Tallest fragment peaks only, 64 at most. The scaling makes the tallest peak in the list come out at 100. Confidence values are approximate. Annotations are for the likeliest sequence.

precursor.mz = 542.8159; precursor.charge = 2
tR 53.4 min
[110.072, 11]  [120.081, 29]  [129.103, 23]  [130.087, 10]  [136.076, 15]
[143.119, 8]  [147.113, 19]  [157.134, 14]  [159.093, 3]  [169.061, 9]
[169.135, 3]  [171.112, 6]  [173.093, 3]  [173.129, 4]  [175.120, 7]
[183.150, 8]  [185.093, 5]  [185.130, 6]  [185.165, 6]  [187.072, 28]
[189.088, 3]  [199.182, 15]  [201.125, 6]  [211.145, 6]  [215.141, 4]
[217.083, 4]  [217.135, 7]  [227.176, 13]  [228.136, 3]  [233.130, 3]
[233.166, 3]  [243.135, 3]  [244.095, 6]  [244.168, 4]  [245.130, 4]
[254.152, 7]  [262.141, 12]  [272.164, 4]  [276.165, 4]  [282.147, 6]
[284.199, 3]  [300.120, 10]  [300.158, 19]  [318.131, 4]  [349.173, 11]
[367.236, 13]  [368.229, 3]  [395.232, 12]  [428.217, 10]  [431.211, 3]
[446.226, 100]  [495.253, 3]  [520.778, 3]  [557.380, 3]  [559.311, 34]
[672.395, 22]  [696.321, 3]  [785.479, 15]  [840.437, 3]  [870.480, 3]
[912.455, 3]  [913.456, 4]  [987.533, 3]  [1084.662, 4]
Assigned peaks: 147.113: y1, 244.168: y2, 559.311: y5, 672.395: y6, 785.479: y7, 187.072: b2, 300.158: b3, 129.103: y1-H2O, 130.087: y1-NH3, 169.061: b2-H2O, 282.147: b3-H2O, 395.232: b4-H2O, 272.164: a3, 284.199: internal-GIL
Sequences that fit:
1) Q(+0.98)GILLTDVPK | 0.99
Mass error: -0.3 ppm
Share of listed intensity explained: 33%

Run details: Proteins were cut into peptides with trypsin. Dissociation method: HCD.